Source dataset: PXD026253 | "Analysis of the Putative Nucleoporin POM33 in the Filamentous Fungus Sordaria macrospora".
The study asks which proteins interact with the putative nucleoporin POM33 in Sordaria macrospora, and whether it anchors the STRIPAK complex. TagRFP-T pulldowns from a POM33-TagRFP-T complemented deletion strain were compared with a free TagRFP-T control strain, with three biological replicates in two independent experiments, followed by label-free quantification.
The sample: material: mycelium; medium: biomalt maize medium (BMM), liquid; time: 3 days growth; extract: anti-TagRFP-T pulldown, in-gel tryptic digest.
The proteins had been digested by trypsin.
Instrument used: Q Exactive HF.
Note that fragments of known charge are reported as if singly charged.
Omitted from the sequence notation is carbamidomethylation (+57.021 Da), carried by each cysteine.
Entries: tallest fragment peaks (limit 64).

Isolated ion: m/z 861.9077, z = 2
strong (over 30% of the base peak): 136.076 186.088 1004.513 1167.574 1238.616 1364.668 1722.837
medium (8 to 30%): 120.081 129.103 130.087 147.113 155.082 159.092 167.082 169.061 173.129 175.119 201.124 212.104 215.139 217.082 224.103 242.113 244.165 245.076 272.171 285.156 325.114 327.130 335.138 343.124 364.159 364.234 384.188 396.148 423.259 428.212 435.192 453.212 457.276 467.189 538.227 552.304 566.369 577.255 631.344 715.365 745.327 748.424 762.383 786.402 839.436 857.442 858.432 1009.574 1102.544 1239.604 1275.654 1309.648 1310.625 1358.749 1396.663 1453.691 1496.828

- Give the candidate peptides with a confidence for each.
  DGPGSAAYFAAYEYIK (firm)

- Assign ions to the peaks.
  1167.574 [y9] | 1004.513 [y8] | 1238.616 [y10] | 136.076 [imm. Y] | 120.081 [imm. F] | 129.103 [y1-H2O] | 147.113 [y1] | 786.402 [y6] | 839.436 [y7-H2O] | 857.442 [y7] | 1309.648 [y11] | 552.304 [y4] | 715.365 [y5] | 423.259 [y3] | 155.082 [internal-GP] | 212.104 [internal-GPG] | 242.113 [a3] | 396.148 [b5-H2O] | 1396.663 [y12] | 384.188 [internal-PGSAA] | 327.130 [b4] | 1453.691 [y13] | 467.189 [b6-H2O] | 538.227 [b7-H2O] | 453.212 [internal-AAYF] | 130.087 [y1-NH3]

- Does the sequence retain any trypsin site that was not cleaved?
  No missed cleavages.

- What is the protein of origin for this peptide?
  Mitochondrial carnitine carrier (SMACR_00798, A0A8S9A0L0), residues 221 to 236.

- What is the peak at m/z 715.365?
  Ion y5 is the peak at m/z 715.365: the last 5 residues (YEYIK), charge 1+.

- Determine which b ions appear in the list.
  b4.